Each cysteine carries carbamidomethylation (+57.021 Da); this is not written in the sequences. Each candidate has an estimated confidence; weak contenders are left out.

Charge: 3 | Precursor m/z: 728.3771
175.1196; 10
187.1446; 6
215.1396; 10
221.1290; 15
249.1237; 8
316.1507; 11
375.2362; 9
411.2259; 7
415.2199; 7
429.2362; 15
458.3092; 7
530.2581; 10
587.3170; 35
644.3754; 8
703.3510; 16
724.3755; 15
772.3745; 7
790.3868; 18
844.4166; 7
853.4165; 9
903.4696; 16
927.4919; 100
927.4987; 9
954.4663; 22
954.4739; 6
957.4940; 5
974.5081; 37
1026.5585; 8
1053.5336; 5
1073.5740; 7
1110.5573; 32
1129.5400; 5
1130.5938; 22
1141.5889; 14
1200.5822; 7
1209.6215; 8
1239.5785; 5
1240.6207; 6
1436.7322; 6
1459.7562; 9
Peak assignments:
y1+ 175.1196
IDS internal 316.1507
y3+ 375.2362
IDSL internal 429.2362
y5+ 587.3170
b6+ 703.3510
y6+ 724.3755
b7-H2O+ 772.3745
b7+ 790.3868
y7+ 853.4165
b8+ 903.4696
y8+ 954.4663
b9+ 974.5081
y9+ 1053.5336
b10+ 1073.5740
y10+ 1110.5573
b11+ 1130.5938
y11+ 1209.6215
b14+ 1459.7562
Best candidate: RGFNIDSLAVGVTEHPDISR
Certainty: 99%
Modified residues: none | Formula: C94H151N29O31 | Share of listed intensity explained: 54% | Bonds covered: 12 of 19 | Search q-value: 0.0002 | Observed mass: 2182.109 Da

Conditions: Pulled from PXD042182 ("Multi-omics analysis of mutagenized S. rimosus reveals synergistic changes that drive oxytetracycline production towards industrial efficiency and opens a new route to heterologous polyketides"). Sample organism: Streptomyces rimosus subsp. rimosus. Sample conditions: material: cells. The digest was prepared with trypsin. The spectra were recorded on Q Exactive HF. Multiply charged fragments may be listed at their singly charged m/z, since the data were charge-deconvoluted.